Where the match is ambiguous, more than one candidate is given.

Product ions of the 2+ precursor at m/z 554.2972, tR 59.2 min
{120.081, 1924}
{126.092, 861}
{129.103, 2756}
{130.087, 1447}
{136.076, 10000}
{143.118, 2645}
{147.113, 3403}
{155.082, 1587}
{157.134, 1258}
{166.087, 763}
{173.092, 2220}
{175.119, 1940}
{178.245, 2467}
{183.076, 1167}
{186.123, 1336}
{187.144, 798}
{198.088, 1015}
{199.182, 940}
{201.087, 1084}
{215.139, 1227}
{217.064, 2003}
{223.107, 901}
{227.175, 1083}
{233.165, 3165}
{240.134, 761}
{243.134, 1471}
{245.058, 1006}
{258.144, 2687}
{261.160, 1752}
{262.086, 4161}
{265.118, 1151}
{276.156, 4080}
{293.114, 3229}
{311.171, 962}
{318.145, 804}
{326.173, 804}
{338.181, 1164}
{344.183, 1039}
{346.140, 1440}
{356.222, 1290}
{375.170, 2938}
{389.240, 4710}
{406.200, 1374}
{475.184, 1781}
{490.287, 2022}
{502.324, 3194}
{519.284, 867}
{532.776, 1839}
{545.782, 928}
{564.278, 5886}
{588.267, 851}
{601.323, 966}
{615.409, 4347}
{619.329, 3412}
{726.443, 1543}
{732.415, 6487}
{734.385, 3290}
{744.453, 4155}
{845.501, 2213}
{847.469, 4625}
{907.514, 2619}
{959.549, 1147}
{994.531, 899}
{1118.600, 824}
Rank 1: EAYELIIEK
Chance of being right: 0.90
Mods: none
Theoretical neutral mass: 1106.5859 Da
Precursor error: -5.5 ppm
Intensity explained: 41%
Cleavages seen: 7 of 8
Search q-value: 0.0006
Residues whose order the peaks leave open: E1-A2
Assigned peaks: y1-H2O (129.103), y1-NH3 (130.087), immonium Y (136.076), y1 (147.113), a2 (173.092), b2-H2O (183.076), b2 (201.087), y2-H2O (258.144), y2 (276.156), b3-H2O (346.140), y3 (389.240), internal-YEL (406.200), b4-H2O (475.184), y4 (502.324), internal-YELI (519.284), p-NH3++ (545.782), b5-H2O (588.267), y5 (615.409), y6-H2O (726.443), y6 (744.453), y7 (907.514)
Probably mixed in: M[Oxidation]NIIETLEK (2+), giving b2 (262.086), b3 (375.170), y4 (490.287), y5 (619.329), y6 (732.415), y7 (845.501), y8 (959.549)

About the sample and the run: The biological source of the sample is Moorella thermoacetica ATCC 39073. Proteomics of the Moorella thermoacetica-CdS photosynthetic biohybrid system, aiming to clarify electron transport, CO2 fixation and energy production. Sample conditions: strain: ATCC 39073. Proteins were digested with trypsin. For these measurements the instrument was Orbitrap Fusion Lumos and fragmentation was done by HCD.